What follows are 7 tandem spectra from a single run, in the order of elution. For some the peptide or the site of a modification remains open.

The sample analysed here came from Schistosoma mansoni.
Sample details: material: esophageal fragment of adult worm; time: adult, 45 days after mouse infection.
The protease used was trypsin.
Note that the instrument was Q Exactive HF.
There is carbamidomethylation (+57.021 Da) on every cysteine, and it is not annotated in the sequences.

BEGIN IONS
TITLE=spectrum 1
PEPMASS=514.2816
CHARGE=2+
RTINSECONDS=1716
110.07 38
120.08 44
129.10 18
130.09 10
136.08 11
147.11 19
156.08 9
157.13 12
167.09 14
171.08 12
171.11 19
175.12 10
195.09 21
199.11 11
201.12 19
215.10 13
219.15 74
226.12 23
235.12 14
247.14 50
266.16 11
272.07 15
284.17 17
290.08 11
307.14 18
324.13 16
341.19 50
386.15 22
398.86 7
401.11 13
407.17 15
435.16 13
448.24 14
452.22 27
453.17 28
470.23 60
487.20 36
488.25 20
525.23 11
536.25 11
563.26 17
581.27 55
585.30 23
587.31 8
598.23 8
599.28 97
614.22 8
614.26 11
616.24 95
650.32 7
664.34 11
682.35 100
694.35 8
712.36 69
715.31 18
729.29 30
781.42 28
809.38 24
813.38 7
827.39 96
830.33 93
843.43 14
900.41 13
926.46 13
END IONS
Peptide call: FVVPHTAEK
Conf.: 0.99
Other candidates: nothing close
Formula: C48H74N12O13
Calculated mass: 1026.5498 Da
Error: -1.2 ppm
Fragment matches: 110.07 [Imm-H], 120.08 [Imm-F], 129.10 [y_1-H2O+], 130.09 [y_1-NH3+], 147.11 [y_1+], 219.15 [a_2+], 247.14 [b_2+], 341.19 [b_6++], 448.24 [y_4+], 536.25 [internal-PHTAE], 585.30 [y_5+], 664.34 [y_6-H2O+], 682.35 [y_6+], 781.42 [y_7+]
Probable co-eluting peptide: TPQCEVDLEEGHK, 3+, precursor 514.57. Ions: 199.11 [b_2+], 284.17 [y_2+], 470.23 [y_4+], 487.20 [b_4+], 599.28 [y_5+], 616.24 [b_5+], 712.36 [y_6+], 715.31 [b_6+], 827.39 [y_7+], 830.33 [b_7+], 926.46 [y_8+]

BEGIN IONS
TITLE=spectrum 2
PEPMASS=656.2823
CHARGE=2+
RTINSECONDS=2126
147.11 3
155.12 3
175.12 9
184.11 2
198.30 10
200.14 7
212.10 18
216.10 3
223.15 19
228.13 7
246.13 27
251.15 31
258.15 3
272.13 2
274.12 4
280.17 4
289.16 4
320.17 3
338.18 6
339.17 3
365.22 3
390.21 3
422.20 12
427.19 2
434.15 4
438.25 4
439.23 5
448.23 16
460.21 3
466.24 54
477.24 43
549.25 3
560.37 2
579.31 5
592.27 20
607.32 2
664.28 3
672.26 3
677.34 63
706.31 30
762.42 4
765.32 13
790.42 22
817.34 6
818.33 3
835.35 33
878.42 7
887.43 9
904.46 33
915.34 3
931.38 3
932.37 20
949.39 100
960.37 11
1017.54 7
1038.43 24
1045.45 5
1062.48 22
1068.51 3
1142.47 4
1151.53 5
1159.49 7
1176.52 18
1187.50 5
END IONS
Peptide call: CLCLTDDSAEK
Conf.: 0.90
Other candidates: nothing close
Formula: C51H86N14O22S2
Calculated mass: 1310.5483 Da
Error: +1.4 ppm
Fragment matches: 147.11 [y_1+], 246.13 [a_2+], 258.15 [y_2-H2O+], 274.12 [b_2+], 434.15 [b_3+], 549.25 [y_5+], 664.28 [y_6+], 765.32 [y_7+], 878.42 [y_8+], 1038.43 [y_9+], 1151.53 [y_10+]
Probable co-eluting peptide: HLSQPNLNINENDSTNR, 3+, precursor 655.98. Ions: 175.12 [y_1+], 251.15 [b_2+], 289.16 [y_2+], 338.18 [b_3+], 390.21 [y_3+], 466.24 [b_4+], 477.24 [y_4+], 592.27 [y_5+], 677.34 [b_6+], 706.31 [y_6+], 790.42 [b_7+], 835.35 [y_7+], 904.46 [b_8+], 949.39 [y_8+], 1062.48 [y_9+], 1176.52 [y_10+]

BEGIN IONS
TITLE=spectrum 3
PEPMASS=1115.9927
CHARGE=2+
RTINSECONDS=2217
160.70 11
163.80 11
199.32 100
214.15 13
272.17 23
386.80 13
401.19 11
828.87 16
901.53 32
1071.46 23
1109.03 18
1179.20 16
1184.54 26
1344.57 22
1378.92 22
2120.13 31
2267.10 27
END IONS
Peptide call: QISDSEVQCICTGTGHEGPR
Conf.: 0.60
Other candidates: nothing close
Fragment matches: 214.15 [a_2+], 272.17 [y_2+], 1071.46 [y_10+], 1184.54 [y_11+], 1344.57 [y_12+]

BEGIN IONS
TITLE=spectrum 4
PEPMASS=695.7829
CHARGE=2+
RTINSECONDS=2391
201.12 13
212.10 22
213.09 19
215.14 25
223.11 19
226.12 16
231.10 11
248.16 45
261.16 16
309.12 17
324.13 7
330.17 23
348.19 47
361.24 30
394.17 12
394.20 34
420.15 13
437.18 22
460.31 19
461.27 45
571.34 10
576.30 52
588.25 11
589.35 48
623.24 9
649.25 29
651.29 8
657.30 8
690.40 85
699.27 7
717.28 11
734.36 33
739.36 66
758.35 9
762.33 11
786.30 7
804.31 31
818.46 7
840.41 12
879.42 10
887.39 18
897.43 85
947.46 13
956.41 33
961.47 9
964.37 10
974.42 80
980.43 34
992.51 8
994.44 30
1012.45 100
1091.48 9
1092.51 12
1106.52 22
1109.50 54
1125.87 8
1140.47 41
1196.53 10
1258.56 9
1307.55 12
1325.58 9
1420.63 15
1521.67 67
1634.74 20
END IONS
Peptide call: SYCDMDETTLR
Conf.: 0.90
Other candidates: nothing close
Formula: C55H87N15O23S2
Calculated mass: 1389.5541 Da
Error: -2.0 ppm
Fragment matches: 223.11 [a_2+], 734.36 [y_6+], 980.43 [y_8+], 1140.47 [y_9+]
Probable co-eluting peptide: GLYGEHTESPDGTYDISNK, 3+, precursor 694.98. Ions: 261.16 [y_2+], 348.19 [y_3+], 461.27 [y_4+], 576.30 [y_5+], 657.30 [b_6+], 739.36 [y_6+], 758.35 [b_7+], 840.41 [y_7+], 887.39 [b_8+], 897.43 [y_8+], 974.42 [b_9+], 1012.45 [y_9+], 1109.50 [y_10+], 1325.58 [y_12+]

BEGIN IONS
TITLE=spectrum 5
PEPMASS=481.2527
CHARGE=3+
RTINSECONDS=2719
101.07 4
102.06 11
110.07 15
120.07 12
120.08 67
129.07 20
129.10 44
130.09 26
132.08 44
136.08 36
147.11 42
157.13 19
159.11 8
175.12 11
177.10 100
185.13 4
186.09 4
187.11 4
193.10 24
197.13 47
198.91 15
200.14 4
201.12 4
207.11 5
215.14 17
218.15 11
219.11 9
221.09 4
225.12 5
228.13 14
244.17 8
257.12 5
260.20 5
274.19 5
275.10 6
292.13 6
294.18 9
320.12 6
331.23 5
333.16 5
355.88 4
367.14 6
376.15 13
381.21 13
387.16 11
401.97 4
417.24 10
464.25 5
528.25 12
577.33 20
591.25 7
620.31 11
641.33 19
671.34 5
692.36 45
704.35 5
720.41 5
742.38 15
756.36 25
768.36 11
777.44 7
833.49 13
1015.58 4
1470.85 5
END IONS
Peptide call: EINDHLQNFALK
Conf.: 0.90
Other candidates: nothing close
Formula: C64H100N18O20
Calculated mass: 1440.7361 Da
Error: +0.1 ppm
Fragment matches: 101.07 [Imm-Q], 102.06 [a_1+], 110.07 [Imm-H], 120.08 [Imm-F], 129.10 [y_1-H2O+], 130.09 [y_1-NH3+], 147.11 [y_1+], 215.14 [a_2+], 225.12 [b_2-H2O+], 260.20 [y_2+], 331.23 [y_3+], 333.16 [internal-NFA], 367.14 [internal-NDH], 417.24 [y_7++], 591.25 [b_5-H2O+], 720.41 [y_6+], 833.49 [y_7+]

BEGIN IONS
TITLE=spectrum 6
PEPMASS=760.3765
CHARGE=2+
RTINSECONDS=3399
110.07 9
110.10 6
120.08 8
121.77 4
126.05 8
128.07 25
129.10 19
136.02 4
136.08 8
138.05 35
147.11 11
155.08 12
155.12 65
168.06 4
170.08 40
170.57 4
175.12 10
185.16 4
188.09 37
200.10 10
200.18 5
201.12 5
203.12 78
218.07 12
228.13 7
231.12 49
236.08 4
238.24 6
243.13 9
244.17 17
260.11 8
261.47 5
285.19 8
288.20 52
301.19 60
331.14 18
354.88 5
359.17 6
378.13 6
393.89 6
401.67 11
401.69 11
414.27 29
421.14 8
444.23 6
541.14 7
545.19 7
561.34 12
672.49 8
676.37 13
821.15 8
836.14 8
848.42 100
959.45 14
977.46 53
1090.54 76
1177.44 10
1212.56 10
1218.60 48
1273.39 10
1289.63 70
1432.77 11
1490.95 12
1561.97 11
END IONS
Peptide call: VMAGALEGDDFIGPK
Conf.: 0.99
Other candidates: nothing close
Formula: C67H106N16O22S
Calculated mass: 1518.7388 Da
Error: -0.3 ppm
Fragment matches: 120.08 [Imm-F], 129.10 [y_1-H2O+], 147.11 [y_1+], 155.08 [internal-GP], 200.10 [internal-AGA], 203.12 [a_2+], 231.12 [b_2+], 243.13 [internal-LE], 244.17 [y_2+], 260.11 [internal-MAG], 301.19 [y_3+], 331.14 [internal-MAGA], 359.17 [b_4+], 414.27 [y_4+], 561.34 [y_5+], 676.37 [y_6+], 848.42 [y_8+], 959.45 [y_9-H2O+], 977.46 [y_9+], 1090.54 [y_10+], 1218.60 [y_12+], 1289.63 [y_13+]

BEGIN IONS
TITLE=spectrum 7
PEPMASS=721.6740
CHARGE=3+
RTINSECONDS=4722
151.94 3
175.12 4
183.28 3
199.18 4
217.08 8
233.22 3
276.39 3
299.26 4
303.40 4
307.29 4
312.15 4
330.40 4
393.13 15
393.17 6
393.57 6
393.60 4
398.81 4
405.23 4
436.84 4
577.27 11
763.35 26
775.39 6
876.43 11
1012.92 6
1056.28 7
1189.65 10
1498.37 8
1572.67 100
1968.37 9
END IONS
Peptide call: (-17.03)-QVFDTGNEQTIAIWGGSSNR
Conf.: 0.60
Other candidates: nothing close
Fragment matches: 175.12 [y_1+], 577.27 [y_6+], 763.35 [y_7+], 876.43 [y_8+]